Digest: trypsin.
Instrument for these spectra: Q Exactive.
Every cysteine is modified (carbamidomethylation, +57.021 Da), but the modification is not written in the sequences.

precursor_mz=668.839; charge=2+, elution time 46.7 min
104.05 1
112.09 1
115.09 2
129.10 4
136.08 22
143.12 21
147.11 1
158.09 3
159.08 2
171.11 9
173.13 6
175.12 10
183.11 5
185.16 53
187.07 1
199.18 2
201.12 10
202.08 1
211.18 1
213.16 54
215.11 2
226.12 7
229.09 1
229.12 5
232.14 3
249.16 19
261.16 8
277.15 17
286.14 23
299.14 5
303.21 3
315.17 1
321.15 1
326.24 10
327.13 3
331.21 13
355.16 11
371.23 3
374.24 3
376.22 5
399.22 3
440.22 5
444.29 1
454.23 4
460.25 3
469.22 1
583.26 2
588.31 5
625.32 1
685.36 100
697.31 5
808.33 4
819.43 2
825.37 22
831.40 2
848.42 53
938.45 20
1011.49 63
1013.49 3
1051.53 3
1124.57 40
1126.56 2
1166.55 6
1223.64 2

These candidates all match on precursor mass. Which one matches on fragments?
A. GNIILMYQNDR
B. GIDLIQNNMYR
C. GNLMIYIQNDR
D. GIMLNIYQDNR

Option B.

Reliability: very high
Annotated peaks:
| m/z | ion |
|---|---|
| 286.14 | b3 |
| 825.37 | y6 |
| 136.08 | immonium Y |
| 143.12 | a2 |
| 938.45 | y7 |
| 175.12 | y1 |
| 171.11 | b2 |
| 1166.55 | y9 |
| 697.31 | y5 |
| 808.33 | y6-17 |
| 158.09 | y1-17 |
| 371.23 | a4 |
| 399.22 | b4 |
| 1051.53 | y8 |
| 583.26 | y4 |
| 469.22 | y3 |
| 104.05 | immonium M |
| 112.09 | immonium R-17 |
| 321.15 | y2-17 |
Looks chimeric with: LVIYYPQEVGR, charge 2, m/z 668.87; its peaks: b2 213.16, y2 232.14, b3 326.24, y3 331.21, y4 460.25, y5 588.31, y6 685.36, y7 848.42, y8 1011.49, y9 1124.57, y10 1223.64